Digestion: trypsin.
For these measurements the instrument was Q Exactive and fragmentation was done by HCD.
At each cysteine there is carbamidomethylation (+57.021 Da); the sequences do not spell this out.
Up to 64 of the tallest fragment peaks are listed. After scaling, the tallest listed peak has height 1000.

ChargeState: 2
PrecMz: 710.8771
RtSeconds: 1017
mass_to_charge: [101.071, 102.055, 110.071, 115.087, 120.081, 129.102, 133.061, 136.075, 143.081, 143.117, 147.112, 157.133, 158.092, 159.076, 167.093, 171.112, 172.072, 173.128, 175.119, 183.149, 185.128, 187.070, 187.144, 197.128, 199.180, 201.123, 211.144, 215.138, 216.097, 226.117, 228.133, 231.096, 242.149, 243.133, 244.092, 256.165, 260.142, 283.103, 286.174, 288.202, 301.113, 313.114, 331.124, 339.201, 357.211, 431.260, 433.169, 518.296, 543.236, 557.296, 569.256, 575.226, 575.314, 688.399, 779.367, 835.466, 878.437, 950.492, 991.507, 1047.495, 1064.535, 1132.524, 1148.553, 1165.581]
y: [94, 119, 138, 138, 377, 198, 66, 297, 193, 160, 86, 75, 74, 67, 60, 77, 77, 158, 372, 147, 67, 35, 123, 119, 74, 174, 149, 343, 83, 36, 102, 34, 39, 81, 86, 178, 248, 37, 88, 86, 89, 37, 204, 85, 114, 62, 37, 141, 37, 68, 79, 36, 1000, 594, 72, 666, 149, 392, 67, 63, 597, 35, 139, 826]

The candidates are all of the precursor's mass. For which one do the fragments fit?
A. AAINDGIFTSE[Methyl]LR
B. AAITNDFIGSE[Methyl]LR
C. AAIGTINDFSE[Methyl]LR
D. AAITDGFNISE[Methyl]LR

B, namely AAITNDFIGSE[Methyl]LR.

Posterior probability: 0.90
Peak assignments: 115.087 is a2; 120.081 is Imm-F; 143.081 is b2; 143.117 is int. IG-CO; 157.133 is int. AI-CO; 158.092 is y1-NH3; 171.112 is int. IG; 175.119 is y1; 185.128 is int. AI; 187.144 is int. IT-CO; 197.128 is int. IT-H2O; 215.138 is int. IT; 216.097 is int. TN; 231.096 is int. SE[Methyl]; 256.165 is b3; 286.174 is int. AIT; 288.202 is y2; 313.114 is int. TND-H2O; 331.124 is int. TND; 339.201 is b4-H2O; 357.211 is b4; 431.260 is y3; 518.296 is y4; 569.256 is b6-NH3; 575.314 is y5; 688.399 is y6; 835.466 is y7; 950.492 is y8; 1064.535 is y9; 1148.553 is y10-NH3; 1165.581 is y10